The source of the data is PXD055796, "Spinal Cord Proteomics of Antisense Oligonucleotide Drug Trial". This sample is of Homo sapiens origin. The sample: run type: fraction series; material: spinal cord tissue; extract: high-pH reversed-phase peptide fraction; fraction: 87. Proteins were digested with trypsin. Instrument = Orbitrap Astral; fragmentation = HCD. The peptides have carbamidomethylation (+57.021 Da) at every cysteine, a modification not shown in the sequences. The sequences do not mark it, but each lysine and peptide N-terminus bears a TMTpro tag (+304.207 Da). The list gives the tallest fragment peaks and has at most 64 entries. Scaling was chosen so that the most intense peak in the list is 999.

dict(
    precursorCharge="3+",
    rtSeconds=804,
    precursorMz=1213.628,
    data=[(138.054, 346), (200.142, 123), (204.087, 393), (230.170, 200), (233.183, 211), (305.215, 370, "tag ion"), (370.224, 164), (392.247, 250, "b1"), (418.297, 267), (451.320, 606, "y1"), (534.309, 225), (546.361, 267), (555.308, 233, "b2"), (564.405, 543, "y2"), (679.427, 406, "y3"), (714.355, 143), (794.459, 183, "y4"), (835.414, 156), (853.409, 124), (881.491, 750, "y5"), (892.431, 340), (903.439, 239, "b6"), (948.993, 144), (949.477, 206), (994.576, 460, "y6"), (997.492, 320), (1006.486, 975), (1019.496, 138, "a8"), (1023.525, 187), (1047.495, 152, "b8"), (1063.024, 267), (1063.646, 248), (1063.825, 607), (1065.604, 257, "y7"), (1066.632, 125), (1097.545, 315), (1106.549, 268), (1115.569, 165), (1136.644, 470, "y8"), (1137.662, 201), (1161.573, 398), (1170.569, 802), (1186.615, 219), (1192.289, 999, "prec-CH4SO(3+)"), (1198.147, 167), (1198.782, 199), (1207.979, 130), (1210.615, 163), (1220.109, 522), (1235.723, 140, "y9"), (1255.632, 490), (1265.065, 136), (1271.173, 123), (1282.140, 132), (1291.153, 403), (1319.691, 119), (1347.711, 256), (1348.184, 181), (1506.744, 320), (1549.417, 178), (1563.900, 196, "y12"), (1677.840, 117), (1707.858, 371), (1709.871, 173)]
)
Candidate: SYSSSSGSLM[+15.9949]PSLENLDLSQVAAISN[+0.9840]DLK - 0.80; SYSSSSGSLMP[+15.9949]SLENLDLSQVAAISN[+0.9840]DLK - 0.15
Localization is not certain.
Precursor neutral mass: 3637.862 Da